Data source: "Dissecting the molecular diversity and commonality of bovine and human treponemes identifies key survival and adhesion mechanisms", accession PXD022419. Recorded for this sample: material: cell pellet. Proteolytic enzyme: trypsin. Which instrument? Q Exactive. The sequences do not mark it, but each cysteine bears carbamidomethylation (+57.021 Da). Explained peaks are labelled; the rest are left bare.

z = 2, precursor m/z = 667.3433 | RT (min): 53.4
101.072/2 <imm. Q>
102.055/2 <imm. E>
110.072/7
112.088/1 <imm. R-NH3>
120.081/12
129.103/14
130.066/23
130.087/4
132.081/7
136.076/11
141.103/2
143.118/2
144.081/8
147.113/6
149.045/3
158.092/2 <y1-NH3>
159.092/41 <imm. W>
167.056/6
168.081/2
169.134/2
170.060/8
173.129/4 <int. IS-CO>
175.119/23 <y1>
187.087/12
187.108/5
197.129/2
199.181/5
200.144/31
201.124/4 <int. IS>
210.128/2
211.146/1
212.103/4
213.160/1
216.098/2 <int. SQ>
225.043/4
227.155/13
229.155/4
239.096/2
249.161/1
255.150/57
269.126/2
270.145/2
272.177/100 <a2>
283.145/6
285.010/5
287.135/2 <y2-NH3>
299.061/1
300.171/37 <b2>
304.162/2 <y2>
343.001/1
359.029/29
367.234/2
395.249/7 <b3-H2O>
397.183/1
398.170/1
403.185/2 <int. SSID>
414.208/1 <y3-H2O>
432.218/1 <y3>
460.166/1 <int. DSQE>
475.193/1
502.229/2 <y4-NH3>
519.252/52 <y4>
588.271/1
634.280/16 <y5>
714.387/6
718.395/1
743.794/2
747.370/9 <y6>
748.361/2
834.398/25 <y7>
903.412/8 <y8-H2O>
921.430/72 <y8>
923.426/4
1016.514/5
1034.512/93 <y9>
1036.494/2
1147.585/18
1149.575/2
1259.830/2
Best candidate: WLISSIDSQER - very strong, 99%
Modified residues: none
Calculated monoisotopic mass: 1332.6674 Da
Error: +3.5 ppm
Share of listed intensity explained: 59%
Cleavages seen: 9 of 10
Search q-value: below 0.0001
Order taken from the database: W1-L2